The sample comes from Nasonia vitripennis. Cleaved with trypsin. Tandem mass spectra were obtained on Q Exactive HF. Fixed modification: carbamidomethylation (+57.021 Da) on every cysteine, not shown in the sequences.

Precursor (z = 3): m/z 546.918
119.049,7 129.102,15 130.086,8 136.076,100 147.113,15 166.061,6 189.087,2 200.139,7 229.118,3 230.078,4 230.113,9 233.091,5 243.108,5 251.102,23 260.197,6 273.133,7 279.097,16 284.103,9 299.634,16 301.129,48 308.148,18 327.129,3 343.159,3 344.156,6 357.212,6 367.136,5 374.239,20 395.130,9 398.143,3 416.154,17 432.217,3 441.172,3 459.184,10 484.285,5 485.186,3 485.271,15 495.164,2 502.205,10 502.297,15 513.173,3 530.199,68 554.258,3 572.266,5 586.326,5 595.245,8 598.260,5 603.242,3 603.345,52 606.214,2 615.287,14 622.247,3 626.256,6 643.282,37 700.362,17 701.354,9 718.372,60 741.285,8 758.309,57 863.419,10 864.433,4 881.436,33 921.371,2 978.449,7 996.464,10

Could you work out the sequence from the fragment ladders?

The precursor is at m/z 546.918, its charge is 3+, and its neutral mass is 1637.732 Da.

y series, read from the C-terminus, beginning at water plus a proton (19.018):
y1 147.113: +128.095 = K
y2 260.197: +113.084 = L/I
y3 374.239: +114.042 = N
y4 502.297: +128.058 = Q
y5 603.345: +101.048 = T
y6 718.372: +115.027 = D
y7 881.436: +163.064 = Y
y8 996.464: +115.028 = D
Taking the last y ion from MH+ leaves 642.28 = a gap, left open

We read the b series from the N-terminus, starting from a proton (1.007):
b2 301.129: +300.122 = tentatively H + Y, or N + W, order unknown
b3 416.154: +115.025 = D
b4 530.199: +114.045 = N
b5 643.282: +113.083 = L/I
b6 758.309: +115.027 = D
b7 921.371: +163.062 = Y

Partial sequence: (300.122 Da)DNLDYDTQNLK. Any L could be I.

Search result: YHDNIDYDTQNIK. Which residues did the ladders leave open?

300.122 = YH (calculated 300.122)
Total: 1637.732 Da calculated, 1637.732 Da from the precursor.

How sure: very strong, 99%
Peak labels: y1-18 = 129.102; y1-17 = 130.086; Imm-Y = 136.076; y1 = 147.113; int ID = 229.118; int DN = 230.078; int TQ = 230.113; int QN = 243.108; int DY-28 = 251.102; y2 = 260.197; a2 = 273.133; int DY = 279.097; b2 = 301.129; int DNI = 343.159; int TQN = 344.156; y3-17 = 357.212; int HDN = 367.136; y3 = 374.239; b3-18 = 398.143; b3 = 416.154; y7-18^2 = 432.217; int DTQN = 459.184; y4-18 = 484.285; y4-17 = 485.271; a4 = 502.205; y4 = 502.297; b4-17 = 513.173; b4 = 530.199; y5 = 603.345; a5 = 615.287; b5-17 = 626.256; b5 = 643.282; y6-18 = 700.362; y6 = 718.372; b6-17 = 741.285; b6 = 758.309; y7-18 = 863.419; y7 = 881.436; b7 = 921.371; y8-18 = 978.449; y8 = 996.464